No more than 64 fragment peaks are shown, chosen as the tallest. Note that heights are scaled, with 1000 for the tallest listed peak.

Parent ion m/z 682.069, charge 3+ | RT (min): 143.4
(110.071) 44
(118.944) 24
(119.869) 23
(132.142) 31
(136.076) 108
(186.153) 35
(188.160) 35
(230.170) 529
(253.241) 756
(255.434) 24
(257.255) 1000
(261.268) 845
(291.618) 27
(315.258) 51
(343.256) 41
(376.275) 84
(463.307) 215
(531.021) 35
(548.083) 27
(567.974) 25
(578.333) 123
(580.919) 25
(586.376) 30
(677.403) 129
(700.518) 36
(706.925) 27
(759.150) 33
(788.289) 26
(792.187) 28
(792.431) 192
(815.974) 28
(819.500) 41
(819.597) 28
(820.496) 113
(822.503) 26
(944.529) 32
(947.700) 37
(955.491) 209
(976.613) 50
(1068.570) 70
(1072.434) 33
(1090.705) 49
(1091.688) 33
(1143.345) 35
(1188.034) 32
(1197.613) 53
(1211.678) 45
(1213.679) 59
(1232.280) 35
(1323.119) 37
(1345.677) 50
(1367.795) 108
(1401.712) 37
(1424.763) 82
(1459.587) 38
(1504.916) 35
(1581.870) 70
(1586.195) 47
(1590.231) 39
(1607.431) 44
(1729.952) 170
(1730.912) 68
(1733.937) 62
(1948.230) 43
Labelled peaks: 230.170 [cleaved tag], 463.307 [y2], 955.491 [y6], 792.431 [y5], 677.403 [y4], 578.333 [y3], 1367.795 [b7], 136.076 [immonium Y], 376.275 [y1], 1581.870 [b9], 1068.570 [y7], 1197.613 [y8], 315.258 [a1], 976.613 [b4], 343.256 [b1], 700.518 [b2], 819.597 [a3]
Possible identities: {"(+229.16)-LK(+229.16)FEIYDVDSK(+229.16)": "99%"}
PTMs: a TMT 6/10/11-plex tag on the N-terminus, a TMT 6/10/11-plex tag on K2 and a TMT 6/10/11-plex tag on K11
Molecular formula: C87[13C]12H157N16[15N]3O26
Calculated mass: 2043.1861 Da
Intensity explained: 32%
Backbone bonds with an ion: 10 of 10
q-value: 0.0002
Protein: C2 domain-containing protein (MGAL_10B045130, A0A8B6EBS6)
Location: 85-95
Observed mass: 2043.185 Da

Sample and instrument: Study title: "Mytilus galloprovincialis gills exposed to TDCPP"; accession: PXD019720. The analysed material came from Mytilus galloprovincialis. The sample: run type: fraction series; material: gills; mixed conditions: control, solvent control (acetone) and TDCPP 10 µg/L at 7 and 28 days; extract: high pH reversed-phase peptide fraction; fraction: fraction 6. The peptides come from proteins digested with trypsin. The experiment used LTQ Orbitrap Elite as its mass spectrometer.